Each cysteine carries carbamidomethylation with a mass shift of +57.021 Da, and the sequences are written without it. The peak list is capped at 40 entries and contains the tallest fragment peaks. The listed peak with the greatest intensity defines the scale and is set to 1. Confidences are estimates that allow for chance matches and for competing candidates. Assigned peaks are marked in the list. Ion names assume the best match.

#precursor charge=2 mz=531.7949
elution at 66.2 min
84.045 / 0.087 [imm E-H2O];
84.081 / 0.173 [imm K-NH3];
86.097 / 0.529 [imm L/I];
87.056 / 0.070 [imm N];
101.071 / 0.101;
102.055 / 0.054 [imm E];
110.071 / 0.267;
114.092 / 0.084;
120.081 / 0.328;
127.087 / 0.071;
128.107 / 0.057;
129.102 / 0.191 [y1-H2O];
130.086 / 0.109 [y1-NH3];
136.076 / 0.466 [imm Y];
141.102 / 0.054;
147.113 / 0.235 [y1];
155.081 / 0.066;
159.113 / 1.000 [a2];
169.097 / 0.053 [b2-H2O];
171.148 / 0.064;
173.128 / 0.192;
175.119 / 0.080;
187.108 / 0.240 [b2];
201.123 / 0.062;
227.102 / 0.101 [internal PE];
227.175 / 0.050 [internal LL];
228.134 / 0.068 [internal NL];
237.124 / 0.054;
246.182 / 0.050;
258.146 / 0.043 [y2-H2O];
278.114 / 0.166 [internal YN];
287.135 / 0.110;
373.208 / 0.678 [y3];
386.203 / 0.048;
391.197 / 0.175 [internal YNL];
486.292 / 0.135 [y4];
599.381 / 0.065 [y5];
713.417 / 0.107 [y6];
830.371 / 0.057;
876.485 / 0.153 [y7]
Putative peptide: SVYNLLPEK
Reliability: 99%
Mods: none | Formula: C49H79N11O15 | Calculated mass: 1061.5757 Da | Error: -0.4 ppm | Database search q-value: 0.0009 | Protein's organism: Homo sapiens | Order not fixed by the main ion series: S1-V2, P7-E8

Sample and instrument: Sample source (organism): Homo sapiens. Wound fluid proteins separated by gel; gel regions excised, reduced, alkylated, in-gel trypsin digested; retention time peptide standards spiked; nano-LC with trap column, 90 min gradient; Q Exactive HF data-dependent acquisition, label-free. Recorded for this sample: material: wound fluid; clinical group: fingertip amputation wound; treatment: silicone finger cap. The proteins had been digested by trypsin. Instrument of acquisition: Q Exactive HF.